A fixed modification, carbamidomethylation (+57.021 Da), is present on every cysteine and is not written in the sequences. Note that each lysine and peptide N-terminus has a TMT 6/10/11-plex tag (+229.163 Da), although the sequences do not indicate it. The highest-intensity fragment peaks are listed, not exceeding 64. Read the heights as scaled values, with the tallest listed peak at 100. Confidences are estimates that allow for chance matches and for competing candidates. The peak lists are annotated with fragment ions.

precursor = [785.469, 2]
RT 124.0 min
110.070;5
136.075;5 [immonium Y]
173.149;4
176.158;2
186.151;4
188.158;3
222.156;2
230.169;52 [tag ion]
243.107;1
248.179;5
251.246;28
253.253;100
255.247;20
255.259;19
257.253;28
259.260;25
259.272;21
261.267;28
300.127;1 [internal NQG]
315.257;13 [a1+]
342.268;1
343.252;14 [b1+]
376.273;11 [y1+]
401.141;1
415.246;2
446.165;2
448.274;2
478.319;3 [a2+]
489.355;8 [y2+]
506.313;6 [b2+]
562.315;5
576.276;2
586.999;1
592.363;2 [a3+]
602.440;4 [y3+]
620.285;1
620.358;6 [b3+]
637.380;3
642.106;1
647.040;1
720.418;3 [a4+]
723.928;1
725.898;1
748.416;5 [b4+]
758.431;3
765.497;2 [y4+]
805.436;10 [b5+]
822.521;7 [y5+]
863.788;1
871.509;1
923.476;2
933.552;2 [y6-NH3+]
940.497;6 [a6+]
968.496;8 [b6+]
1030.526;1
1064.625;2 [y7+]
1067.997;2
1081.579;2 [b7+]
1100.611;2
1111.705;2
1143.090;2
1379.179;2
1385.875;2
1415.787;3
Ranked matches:
1. LYNQGYILK | 0.99
Formula: C69[13C]8H122N14[15N]2O18; Calculated monoisotopic mass: 1568.9332 Da; Intensity explained: 33%; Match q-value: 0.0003; From protein: Methionine--tRNA ligase, cytoplasmic (MGAL_10B092259B, A0A8B6CXN7); Protein positions: 46-54; Taxon: Mytilus galloprovincialis; Stretches of unproven order: none

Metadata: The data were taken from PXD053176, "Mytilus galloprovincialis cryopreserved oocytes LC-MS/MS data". Species: Mytilus galloprovincialis. Proteolysis: trypsin. Instrument used: LTQ Orbitrap Elite.